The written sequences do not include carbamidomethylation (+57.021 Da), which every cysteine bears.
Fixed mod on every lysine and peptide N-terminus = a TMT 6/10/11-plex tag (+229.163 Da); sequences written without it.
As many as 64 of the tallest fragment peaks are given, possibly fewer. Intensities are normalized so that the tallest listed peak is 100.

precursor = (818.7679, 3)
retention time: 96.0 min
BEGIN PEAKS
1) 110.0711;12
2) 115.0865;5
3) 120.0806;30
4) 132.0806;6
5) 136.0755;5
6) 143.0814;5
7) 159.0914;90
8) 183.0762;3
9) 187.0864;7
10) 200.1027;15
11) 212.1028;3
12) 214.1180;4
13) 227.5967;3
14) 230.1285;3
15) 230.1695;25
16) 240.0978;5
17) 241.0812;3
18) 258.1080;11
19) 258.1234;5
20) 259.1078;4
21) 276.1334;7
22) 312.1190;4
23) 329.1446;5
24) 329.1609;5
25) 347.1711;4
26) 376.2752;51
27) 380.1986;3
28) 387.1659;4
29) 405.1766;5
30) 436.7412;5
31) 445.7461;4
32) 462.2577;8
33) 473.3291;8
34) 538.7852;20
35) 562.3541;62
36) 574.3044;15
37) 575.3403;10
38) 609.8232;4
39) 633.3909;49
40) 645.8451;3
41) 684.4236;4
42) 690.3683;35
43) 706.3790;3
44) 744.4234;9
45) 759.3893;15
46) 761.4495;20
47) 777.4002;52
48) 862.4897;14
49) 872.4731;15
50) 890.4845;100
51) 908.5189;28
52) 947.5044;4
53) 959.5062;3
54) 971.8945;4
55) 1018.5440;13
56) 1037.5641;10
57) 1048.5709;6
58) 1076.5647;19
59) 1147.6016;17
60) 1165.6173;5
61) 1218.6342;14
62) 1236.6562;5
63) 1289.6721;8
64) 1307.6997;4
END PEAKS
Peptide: TMLDSLWAAAQEFQAWK
Est. probability: 0.99
Chemical formula: C108[13C]8H174N24[15N]2O30S; Monoisotopic mass: 2453.2819 Da; Precursor mass error: -0.0 ppm; Bonds covered: 15 of 16; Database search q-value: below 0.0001; Taxon: Mus musculus; Precursor neutral mass: 2453.282 Da
Assigned peaks: b6 (890.4845); imm W (159.0914); y2 (562.3541); b5 (777.4002); y1 (376.2752); y3 (633.3909); b4 (690.3683); imm F (120.0806); y5 (908.5189); whole tag (230.1695); y4 (761.4495); b7 (1076.5647); b8 (1147.6016); internal AQ (200.1027); b5-H2O (759.3893); b6-H2O (872.4731); y7-H2O++ (574.3044); a6 (862.4897); b9 (1218.6342); internal QE (258.1080); y6 (1037.5641); b3 (575.3403); y4-NH3 (744.4234); b2 (462.2577); b10 (1289.6721); internal FQ (276.1334); a7 (1048.5709); internal AA-CO (115.0865); internal AA (143.0814); y7 (1165.6173); internal QE-H2O (240.0978); y8 (1236.6562); internal WA (258.1234); internal QEF (405.1766); internal AQE (329.1446); internal WAA (329.1609); y8-H2O++ (609.8232); internal QEF-H2O (387.1659); internal FQA (347.1711); y9 (1307.6997); internal AAA (214.1180); internal WA-CO (230.1285)

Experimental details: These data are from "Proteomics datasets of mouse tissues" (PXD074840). Organism: Mus musculus. Sample details: strain: C57BL/6N; sex: male and female mixed in TMT set. Digestion was done with trypsin. Instrument: Orbitrap Exploris 240, HCD.